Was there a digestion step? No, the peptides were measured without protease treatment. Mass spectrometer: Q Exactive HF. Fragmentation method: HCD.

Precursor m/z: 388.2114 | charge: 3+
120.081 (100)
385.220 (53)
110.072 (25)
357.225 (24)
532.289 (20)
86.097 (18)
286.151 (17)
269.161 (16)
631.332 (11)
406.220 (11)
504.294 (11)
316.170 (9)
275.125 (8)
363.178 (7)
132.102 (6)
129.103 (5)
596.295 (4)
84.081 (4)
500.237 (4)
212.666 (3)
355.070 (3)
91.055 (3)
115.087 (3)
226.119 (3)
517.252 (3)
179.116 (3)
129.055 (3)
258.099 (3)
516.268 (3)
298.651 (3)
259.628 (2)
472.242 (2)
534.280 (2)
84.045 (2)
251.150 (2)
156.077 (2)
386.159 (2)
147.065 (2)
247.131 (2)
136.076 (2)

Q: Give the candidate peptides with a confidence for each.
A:
* REVFPQHHL (99%)

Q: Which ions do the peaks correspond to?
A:
- 84.045: imm E-H2O
- 86.097: imm L/I
- 110.072: imm H
- 120.081: imm F
- 132.102: y1
- 226.119: internal PQ
- 247.131: internal HH-CO
- 251.150: y2-H2O
- 269.161: y2
- 275.125: internal HH
- 286.151: b2
- 316.170: y5++
- 357.225: a3
- 363.178: internal PQH
- 385.220: b3
- 406.220: y3
- 500.237: internal PQHH
- 504.294: a4
- 516.268: b8++
- 517.252: y4-NH3
- 532.289: b4
- 534.280: y4
- 631.332: y5

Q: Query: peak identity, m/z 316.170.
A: Peak at m/z 316.170, assigned y5++: the last 5 residues (PQHHL), charge 2+.

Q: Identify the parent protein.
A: Protein inturned (INTU, Q9ULD6), residues 563 to 571.

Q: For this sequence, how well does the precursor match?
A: The expected m/z is 388.2087, making the error +6.9 ppm.

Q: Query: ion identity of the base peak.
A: m/z: 120.081 | Ion: imm F | Description: the immonium ion of phenylalanine